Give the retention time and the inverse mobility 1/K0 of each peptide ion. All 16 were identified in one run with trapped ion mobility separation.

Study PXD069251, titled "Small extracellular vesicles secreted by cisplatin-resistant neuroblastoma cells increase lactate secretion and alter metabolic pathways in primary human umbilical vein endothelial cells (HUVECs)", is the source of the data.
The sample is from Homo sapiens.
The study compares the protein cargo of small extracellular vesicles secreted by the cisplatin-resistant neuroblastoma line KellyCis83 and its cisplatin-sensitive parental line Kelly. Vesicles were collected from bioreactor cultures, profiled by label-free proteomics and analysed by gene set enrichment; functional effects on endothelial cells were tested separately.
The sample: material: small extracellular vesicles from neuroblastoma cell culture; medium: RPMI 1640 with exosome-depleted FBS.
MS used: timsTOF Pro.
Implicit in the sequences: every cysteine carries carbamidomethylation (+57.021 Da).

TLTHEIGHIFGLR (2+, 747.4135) RT 34.2 min; 1/K0 = 1.057
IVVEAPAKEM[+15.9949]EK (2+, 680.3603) RT 12.8 min; 1/K0 = 1.012
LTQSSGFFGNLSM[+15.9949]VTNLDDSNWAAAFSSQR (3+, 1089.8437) RT 56.0 min; 1/K0 = 1.077
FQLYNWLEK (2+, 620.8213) RT 44.3 min; 1/K0 = 0.945
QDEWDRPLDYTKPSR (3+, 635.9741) RT 23.4 min; 1/K0 = 0.889
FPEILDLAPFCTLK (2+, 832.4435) RT 57.6 min; 1/K0 = 1.059
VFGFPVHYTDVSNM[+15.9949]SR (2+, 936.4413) RT 33.4 min; 1/K0 = 1.161
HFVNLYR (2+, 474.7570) RT 17.7 min; 1/K0 = 0.834
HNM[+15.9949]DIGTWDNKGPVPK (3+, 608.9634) RT 17.6 min; 1/K0 = 0.887
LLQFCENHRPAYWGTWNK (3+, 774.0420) RT 32.1 min; 1/K0 = 0.961
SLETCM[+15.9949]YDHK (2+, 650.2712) RT 10.4 min; 1/K0 = 0.951
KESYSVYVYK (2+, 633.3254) RT 18.2 min; 1/K0 = 0.934
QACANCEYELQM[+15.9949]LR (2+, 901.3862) RT 26.3 min; 1/K0 = 1.081
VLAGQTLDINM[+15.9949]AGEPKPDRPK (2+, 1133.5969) RT 21.6 min; 1/K0 = 1.279
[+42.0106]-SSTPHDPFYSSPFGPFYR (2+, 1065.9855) RT 47.3 min; 1/K0 = 1.190
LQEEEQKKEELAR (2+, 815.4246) RT 9.6 min; 1/K0 = 1.069